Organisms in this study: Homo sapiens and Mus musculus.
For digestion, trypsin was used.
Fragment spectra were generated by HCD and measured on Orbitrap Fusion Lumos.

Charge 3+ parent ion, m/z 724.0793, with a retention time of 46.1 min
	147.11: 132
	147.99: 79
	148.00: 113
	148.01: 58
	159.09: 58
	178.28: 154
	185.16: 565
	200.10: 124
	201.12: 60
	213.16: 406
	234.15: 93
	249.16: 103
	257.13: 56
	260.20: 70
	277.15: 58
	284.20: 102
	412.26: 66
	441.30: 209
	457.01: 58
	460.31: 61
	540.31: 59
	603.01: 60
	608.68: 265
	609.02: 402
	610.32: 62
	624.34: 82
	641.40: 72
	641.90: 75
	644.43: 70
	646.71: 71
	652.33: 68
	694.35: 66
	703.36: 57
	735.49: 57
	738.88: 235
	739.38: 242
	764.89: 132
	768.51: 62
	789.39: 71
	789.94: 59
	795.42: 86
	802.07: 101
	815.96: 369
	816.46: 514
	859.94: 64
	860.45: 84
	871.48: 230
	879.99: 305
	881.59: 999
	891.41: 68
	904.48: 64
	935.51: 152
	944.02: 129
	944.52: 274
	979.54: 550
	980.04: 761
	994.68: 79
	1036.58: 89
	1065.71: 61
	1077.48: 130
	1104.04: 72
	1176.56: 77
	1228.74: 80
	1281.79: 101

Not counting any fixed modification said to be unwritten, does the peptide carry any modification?
No reportable modification.

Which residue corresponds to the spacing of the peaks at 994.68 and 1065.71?
The gap amounts to 71.03; the matching residue is alanine (A) at residue mass 71.04.

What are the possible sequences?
{"VLAQQGEYSEAIPILRAALK": "99%"}

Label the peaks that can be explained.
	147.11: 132 y(1)
	147.99: 79 n/a
	148.00: 113 n/a
	148.01: 58 n/a
	159.09: 58 n/a
	178.28: 154 n/a
	185.16: 565 a(2)
	200.10: 124 internal-AQ
	201.12: 60 n/a
	213.16: 406 b(2)
	234.15: 93 n/a
	249.16: 103 n/a
	257.13: 56 internal-QQ
	260.20: 70 y(2)
	277.15: 58 n/a
	284.20: 102 b(3)
	412.26: 66 b(4)
	441.30: 209 y(8)^2
	457.01: 58 n/a
	460.31: 61 n/a
	540.31: 59 b(5)
	603.01: 60 n/a
	608.68: 265 n/a
	609.02: 402 n/a
	610.32: 62 n/a
	624.34: 82 n/a
	641.40: 72 y(12)^2
	641.90: 75 y(12)^2 13C
	644.43: 70 n/a
	646.71: 71 n/a
	652.33: 68 n/a
	694.35: 66 n/a
	703.36: 57 n/a
	735.49: 57 n/a
	738.88: 235 n/a
	739.38: 242 n/a
	764.89: 132 n/a
	768.51: 62 n/a
	789.39: 71 n/a
	789.94: 59 n/a
	795.42: 86 n/a
	802.07: 101 n/a
	815.96: 369 y(15)^2
	816.46: 514 y(15)^2 13C
	859.94: 64 n/a
	860.45: 84 n/a
	871.48: 230 y(16)-NH3^2
	879.99: 305 y(16)^2
	881.59: 999 y(8)
	891.41: 68 n/a
	904.48: 64 n/a
	935.51: 152 y(17)-NH3^2
	944.02: 129 y(17)^2
	944.52: 274 y(17)^2 13C
	979.54: 550 y(18)^2
	980.04: 761 y(18)^2 13C
	994.68: 79 y(9)
	1036.58: 89 n/a
	1065.71: 61 y(10)
	1077.48: 130 n/a
	1104.04: 72 n/a
	1176.56: 77 b(11)
	1228.74: 80 n/a
	1281.79: 101 y(12)

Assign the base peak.
The annotation at m/z 881.59 is y(8), which stands for the last 8 residues (PILRAALK), charge 1+.

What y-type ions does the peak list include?
y1, y2, y8, y9, y10, y12, y15, y16, y17 and y18.

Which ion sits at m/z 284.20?
m/z 284.20 = b(3); the first 3 residues (VLA), charge 1+.